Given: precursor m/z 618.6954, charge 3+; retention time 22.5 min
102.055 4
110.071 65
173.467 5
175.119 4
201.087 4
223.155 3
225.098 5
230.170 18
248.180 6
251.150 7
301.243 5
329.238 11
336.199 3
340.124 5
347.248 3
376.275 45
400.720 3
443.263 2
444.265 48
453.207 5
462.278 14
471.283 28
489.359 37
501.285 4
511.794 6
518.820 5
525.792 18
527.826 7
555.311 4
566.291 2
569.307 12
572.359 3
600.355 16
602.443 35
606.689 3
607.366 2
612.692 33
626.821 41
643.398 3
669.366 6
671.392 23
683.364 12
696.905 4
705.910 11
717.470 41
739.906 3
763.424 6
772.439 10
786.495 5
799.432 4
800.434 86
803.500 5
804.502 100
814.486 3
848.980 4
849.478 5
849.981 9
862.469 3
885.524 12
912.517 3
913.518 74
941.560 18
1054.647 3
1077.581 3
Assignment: (tmt)-VN(deam)GVAELHSDLIK(tmt) - 99%
Modifications: a TMT 6/10/11-plex tag on the N-terminus, deamidation on N2 and a TMT 6/10/11-plex tag on K13 | Explained intensity: 91% | Backbone bonds with an ion: 12 of 12
Ion assignments:
| m/z | ion |
|---|---|
| 102.055 | imm(E) |
| 110.071 | imm(H) |
| 201.087 | int. AE |
| 223.155 | int. LH-CO |
| 225.098 | int. HS |
| 230.170 | tag ion |
| 251.150 | int. LH |
| 301.243 | a1+ |
| 329.238 | b1+ |
| 340.124 | int. HSD |
| 376.275 | y1+ |
| 444.265 | b2+ |
| 453.207 | int. LHSD |
| 462.278 | y6-H2O++ |
| 471.283 | y6++ |
| 489.359 | y2+ |
| 501.285 | b3+ |
| 518.820 | y7-H2O++ |
| 525.792 | b8++ |
| 527.826 | y7++ |
| 569.307 | b9++ |
| 572.359 | a4+ |
| 600.355 | b4+ |
| 602.443 | y3+ |
| 612.692 | parent-H2O+++ |
| 626.821 | b10++ |
| 643.398 | a5+ |
| 671.392 | b5+ |
| 683.364 | b11++ |
| 696.905 | y11-H2O++ |
| 705.910 | y11++ |
| 717.470 | y4+ |
| 739.906 | b12++ |
| 763.424 | y12++ |
| 772.439 | a6+ |
| 786.495 | y5-H2O+ |
| 800.434 | b6+ |
| 804.502 | y5+ |
| 885.524 | a7+ |
| 913.518 | b7+ |
| 941.560 | y6+ |
| 1054.647 | y7+ |

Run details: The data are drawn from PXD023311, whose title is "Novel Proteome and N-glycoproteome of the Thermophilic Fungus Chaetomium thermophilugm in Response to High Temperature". The biological material was derived from Thermochaetoides thermophila. Conditions of this sample: strain: CGMCC 3.17990; material: mycelium; medium: CCM medium; time: 3 days growth; temperature: 30, 50 and 55 °C mixed in one TMT set; fraction: 13. The peptides come from proteins digested with trypsin. Fragmentation: HCD; instrument: Q Exactive Plus.